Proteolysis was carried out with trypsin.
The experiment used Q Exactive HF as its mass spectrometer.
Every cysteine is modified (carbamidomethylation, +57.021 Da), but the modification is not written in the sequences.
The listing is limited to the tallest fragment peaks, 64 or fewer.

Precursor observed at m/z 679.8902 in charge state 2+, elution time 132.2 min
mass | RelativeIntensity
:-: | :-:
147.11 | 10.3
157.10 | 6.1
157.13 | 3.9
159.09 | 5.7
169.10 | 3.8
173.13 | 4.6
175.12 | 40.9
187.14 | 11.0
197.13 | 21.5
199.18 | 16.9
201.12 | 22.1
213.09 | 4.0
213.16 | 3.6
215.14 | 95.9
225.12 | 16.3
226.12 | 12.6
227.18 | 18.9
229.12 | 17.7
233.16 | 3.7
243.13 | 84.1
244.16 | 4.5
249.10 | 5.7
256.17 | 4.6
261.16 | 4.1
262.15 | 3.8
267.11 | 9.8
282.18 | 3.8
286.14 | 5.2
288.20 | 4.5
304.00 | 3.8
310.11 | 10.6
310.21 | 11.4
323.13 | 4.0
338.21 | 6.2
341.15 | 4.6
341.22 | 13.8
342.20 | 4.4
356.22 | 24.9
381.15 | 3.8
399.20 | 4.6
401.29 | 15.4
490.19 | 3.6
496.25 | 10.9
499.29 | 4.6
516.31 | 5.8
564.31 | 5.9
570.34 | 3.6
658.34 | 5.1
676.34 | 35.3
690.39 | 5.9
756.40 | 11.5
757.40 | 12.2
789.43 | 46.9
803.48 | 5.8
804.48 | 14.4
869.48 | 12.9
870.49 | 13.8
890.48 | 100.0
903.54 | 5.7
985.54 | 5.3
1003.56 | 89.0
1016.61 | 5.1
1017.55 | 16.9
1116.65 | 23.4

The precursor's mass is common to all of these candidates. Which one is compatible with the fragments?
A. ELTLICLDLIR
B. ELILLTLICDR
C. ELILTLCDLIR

Chosen: C (ELILTLCDLIR). Matching the b and y ions to the spectrum gives 8 for A, 7 for B and 12 for C.

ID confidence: 99%
Explained peaks:
175.12 y1
288.20 y2
401.29 y3
516.31 y4
676.34 y5
789.43 y6
890.48 y7
1003.56 y8
1116.65 y9
243.13 b2
356.22 b3
570.34 b5
499.29 y4-NH3
658.34 y5-H2O
985.54 y8-H2O
225.12 b2-H2O
338.21 b3-H2O
215.14 a2
199.18 internal LI-CO
201.12 internal DL-CO
227.18 internal LI
229.12 internal DL
342.20 internal DLI
490.19 internal TLCD